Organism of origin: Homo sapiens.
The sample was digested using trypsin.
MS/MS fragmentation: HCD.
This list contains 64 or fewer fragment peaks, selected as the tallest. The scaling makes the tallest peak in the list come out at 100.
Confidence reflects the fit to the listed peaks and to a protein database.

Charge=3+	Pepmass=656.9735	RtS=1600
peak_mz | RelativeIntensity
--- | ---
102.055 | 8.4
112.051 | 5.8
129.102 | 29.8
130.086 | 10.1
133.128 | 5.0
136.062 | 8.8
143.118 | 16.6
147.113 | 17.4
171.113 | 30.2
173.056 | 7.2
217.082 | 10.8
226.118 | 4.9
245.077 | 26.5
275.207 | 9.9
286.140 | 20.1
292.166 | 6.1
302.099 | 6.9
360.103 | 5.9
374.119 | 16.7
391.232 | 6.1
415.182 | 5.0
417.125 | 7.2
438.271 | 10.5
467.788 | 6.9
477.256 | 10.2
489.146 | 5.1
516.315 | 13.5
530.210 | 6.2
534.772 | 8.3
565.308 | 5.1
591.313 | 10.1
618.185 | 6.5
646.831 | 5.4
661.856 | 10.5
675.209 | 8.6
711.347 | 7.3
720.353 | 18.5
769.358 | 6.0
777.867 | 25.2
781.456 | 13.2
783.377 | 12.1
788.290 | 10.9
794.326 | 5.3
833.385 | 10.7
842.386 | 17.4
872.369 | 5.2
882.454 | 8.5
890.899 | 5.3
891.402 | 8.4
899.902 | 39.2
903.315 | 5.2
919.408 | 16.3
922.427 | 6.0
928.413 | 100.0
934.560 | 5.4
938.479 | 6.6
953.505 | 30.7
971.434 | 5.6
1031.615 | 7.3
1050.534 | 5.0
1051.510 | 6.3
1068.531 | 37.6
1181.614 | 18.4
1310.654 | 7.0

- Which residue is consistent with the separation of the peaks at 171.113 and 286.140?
  With a residue mass of 115.027, aspartate (D) matches the gap of 115.027.

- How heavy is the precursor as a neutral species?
  The neutral mass is 1967.899 Da, from (m/z − 1.00728) × 3.

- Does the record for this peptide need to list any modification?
  No, none.

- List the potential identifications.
  LGDEDEEIDGDTNKYKK, 99%

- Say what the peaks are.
  102.06 E immonium | 129.10 y1-18 | 130.09 y1-17 | 143.12 a2 | 147.11 y1 | 171.11 b2 | 173.06 internal-GD | 217.08 internal-DT | 245.08 internal-DE | 275.21 y2 | 286.14 b3 | 292.17 internal-KY | 302.10 internal-GDE | 360.10 internal-DED | 374.12 internal-EDE | 391.23 y6^2 | 415.18 b4 | 417.13 internal-GDED | 438.27 y3 | 477.26 y8^2 | 489.15 internal-DEDE | 530.21 b5 | 534.77 y9^2 | 591.31 y10^2 | 646.83 y11-18^2 | 711.35 y12-18^2 | 720.35 y12^2 | 769.36 y13-17^2 | 777.87 y13^2 | 781.46 y6 | 788.29 b7 | 833.39 y14-18^2 | 842.39 y14^2 | 890.90 y15-18^2 | 891.40 y15-18^2 isotope | 899.90 y15^2 | 919.41 y16-18^2 | 928.41 y16^2 | 953.51 y8 | 1051.51 y9-17 | 1068.53 y9 | 1181.61 y10 | 1310.65 y11

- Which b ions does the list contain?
  b2, b3, b4, b5 and b7.

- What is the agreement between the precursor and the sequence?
  Taking 656.9726 as the calculated m/z, the error equals +1.4 ppm.